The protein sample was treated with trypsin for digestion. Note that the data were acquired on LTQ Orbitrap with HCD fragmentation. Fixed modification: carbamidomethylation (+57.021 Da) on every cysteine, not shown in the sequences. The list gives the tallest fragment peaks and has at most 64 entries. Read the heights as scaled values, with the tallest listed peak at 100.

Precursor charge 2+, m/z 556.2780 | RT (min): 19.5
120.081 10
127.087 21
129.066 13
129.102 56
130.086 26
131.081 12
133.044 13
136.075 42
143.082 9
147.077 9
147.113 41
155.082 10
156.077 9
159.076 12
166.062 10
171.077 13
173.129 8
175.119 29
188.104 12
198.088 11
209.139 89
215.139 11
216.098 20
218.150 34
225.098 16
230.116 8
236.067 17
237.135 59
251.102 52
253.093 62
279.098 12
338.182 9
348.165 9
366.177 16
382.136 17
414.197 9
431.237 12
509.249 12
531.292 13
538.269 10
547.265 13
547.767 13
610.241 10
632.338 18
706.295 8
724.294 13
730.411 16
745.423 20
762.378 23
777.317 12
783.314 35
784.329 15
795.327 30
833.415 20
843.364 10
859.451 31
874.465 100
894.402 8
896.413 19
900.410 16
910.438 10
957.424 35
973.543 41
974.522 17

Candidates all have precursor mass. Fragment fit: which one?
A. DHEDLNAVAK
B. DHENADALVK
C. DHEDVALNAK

A fits best.

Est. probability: 99%
Peak identities: 129.10 y1-H2O; 130.09 y1-NH3; 147.11 y1; 218.15 y2; 225.10 a2; 253.09 b2; 382.14 b3; 414.20 int DLNA; 547.27 parent-H2O++; 547.77 parent-H2O++ isotope; 610.24 b5; 724.29 b6; 730.41 y7; 777.32 b7-H2O; 795.33 b7; 859.45 y8; 894.40 b8